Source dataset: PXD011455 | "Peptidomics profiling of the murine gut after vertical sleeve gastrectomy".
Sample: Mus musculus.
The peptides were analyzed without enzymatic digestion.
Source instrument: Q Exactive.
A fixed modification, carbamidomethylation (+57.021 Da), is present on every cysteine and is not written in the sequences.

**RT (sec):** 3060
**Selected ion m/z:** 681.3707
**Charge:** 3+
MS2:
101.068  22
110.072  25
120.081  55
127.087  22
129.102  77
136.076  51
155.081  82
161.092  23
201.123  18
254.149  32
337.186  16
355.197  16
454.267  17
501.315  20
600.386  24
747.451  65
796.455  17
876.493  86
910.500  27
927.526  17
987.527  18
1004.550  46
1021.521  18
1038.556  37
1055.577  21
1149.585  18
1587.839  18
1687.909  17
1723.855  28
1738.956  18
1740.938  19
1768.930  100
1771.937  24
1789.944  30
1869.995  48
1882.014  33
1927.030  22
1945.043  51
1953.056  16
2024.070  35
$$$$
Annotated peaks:
120.081,imm. F
127.087,a_2
155.081,b_2
161.092,y_2
201.123,VT internal
254.149,b_3
337.186,b_4-H2O
355.197,b_4
454.267,b_5
501.315,y_5
600.386,y_6
747.451,y_7
796.455,b_8
876.493,y_8
910.500,b_9
987.527,y_9-NH3
1004.550,y_9
1021.521,b_10-NH3
1038.556,b_10
1149.585,b_11-NH3
1687.909,y_15
1740.938,a_16
1768.930,b_16
1771.937,y_16-NH3
1882.014,b_17
1927.030,y_18-H2O
1945.043,y_18
1953.056,b_18
First choice: PGVTVKDVNQQEFVRALAA (99%)
Elemental formula: C90H148N26O28
Intensity explained: 71%
Backbone bonds with an ion: 15 of 18
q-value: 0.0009
Protein match: Small ribosomal subunit protein eS19 (Rps19, Q9CZX8)
Taxon: Mus musculus
Residues whose order the peaks leave open: K6-V8, R15-A16